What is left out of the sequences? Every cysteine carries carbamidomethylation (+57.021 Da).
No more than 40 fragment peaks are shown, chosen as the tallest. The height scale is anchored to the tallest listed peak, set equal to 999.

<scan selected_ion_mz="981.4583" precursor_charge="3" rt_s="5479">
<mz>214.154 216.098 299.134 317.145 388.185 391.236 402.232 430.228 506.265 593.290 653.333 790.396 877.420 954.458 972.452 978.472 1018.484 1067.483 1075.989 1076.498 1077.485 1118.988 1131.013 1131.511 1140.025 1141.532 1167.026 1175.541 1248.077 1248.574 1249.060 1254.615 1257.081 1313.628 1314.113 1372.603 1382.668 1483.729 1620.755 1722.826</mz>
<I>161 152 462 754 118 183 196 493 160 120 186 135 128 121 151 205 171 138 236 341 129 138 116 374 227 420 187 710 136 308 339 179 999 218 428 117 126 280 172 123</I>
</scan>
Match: TSQIYAQDENATHTQLYTSHFDLMK - 0.99
Mods: none | Formula: C128H192N34O44S | Intensity explained: 82% | Precursor neutral mass: 2941.353 Da
Ions assigned: 216.098: int. SQ | 299.134: b(3)-18 | 317.145: b(3) | 391.236: y(3) | 402.232: a(4) | 430.228: b(4) | 506.265: y(4) | 593.290: b(5) | 653.333: y(5) | 790.396: y(6) | 877.420: y(7) | 978.472: y(8) | 1018.484: y(17)^2+ | 1067.483: y(18)-17^2+ | 1075.989: y(18)^2+ | 1076.498: y(18)^2+ 13C | 1131.013: y(19)-18^2+ | 1131.511: y(19)-17^2+ | 1140.025: y(19)^2+ | 1141.532: y(9) | 1167.026: y(20)-17^2+ | 1175.541: y(20)^2+ | 1248.077: y(21)-18^2+ | 1248.574: y(21)-17^2+ | 1254.615: y(10) | 1257.081: y(21)^2+ | 1313.628: y(22)^2+ | 1382.668: y(11) | 1483.729: y(12) | 1620.755: y(13)

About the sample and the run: The sample is from Homo sapiens. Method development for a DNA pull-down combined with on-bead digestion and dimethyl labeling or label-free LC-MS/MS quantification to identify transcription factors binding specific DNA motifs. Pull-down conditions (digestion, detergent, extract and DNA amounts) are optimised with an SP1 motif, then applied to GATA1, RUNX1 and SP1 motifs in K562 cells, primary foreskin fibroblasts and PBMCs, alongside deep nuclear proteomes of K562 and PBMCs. Conditions of this sample: strain: K562; treatment: none (nuclear proteome); extract: nuclear extract, FASP digest; method: label-free, SAX fractionation; fraction: SAX pH 4. Enzymatic digestion was performed using trypsin. Fragmentation by HCD.